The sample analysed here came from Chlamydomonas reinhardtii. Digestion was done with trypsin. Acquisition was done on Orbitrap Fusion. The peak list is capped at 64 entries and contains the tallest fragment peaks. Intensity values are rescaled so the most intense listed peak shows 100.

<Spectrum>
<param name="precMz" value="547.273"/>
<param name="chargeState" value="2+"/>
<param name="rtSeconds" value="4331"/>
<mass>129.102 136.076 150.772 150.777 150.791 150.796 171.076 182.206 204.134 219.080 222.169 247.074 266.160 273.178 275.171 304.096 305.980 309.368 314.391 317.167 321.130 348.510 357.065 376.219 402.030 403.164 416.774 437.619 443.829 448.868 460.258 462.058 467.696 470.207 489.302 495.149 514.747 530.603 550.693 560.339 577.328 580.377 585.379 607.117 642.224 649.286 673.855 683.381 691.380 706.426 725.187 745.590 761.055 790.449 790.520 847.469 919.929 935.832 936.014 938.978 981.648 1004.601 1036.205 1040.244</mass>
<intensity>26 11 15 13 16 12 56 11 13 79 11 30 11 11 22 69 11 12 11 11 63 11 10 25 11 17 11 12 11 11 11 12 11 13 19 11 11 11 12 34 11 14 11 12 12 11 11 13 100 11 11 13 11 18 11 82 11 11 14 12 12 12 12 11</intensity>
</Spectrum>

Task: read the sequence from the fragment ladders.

The neutral mass calculated from the precursor m/z 547.273 and charge 2+ is 1092.531 Da.

Here is the y series, read from the C-terminus and starting from water plus a proton (19.018):
y2 204.134: +185.116 = a gap consistent with G + K
y3 275.171: +71.037 = A
y4 376.219: +101.048 = T
y5 489.302: +113.083 = L/I
y6 560.339: +71.037 = A
y7 691.380: +131.041 = M
y8 790.449: +99.069 = V
y9 847.469: +57.020 = G
Subtract the last y ion from the whole peptide (MH+): 246.07 = a gap consistent with D + M

b-ion ladder, read starting at the N-terminus, from a single proton (1.007):
b2 247.074: +246.067 = a gap consistent with D + M
b3 304.096: +57.022 = G
b4 403.164: +99.068 = V

These steps get as far as (246.067 Da)GVMALTA(185.116 Da), leaving the gaps open. Any L could be I.

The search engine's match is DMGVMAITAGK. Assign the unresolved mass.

246.067 = DM (calculated 246.067)
185.116 = GK (calculated 185.116)
The whole peptide comes to 1092.531 Da, against 1092.531 measured.

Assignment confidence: 0.99
Peak labels:
- y1-H2O+, 129.102
- y2+, 204.134
- a2+, 219.080
- b2+, 247.074
- y3+, 275.171
- b3+, 304.096
- y4+, 376.219
- b4+, 403.164
- y5+, 489.302
- y6+, 560.339
- y7+, 691.380
- y8+, 790.449
- y9+, 847.469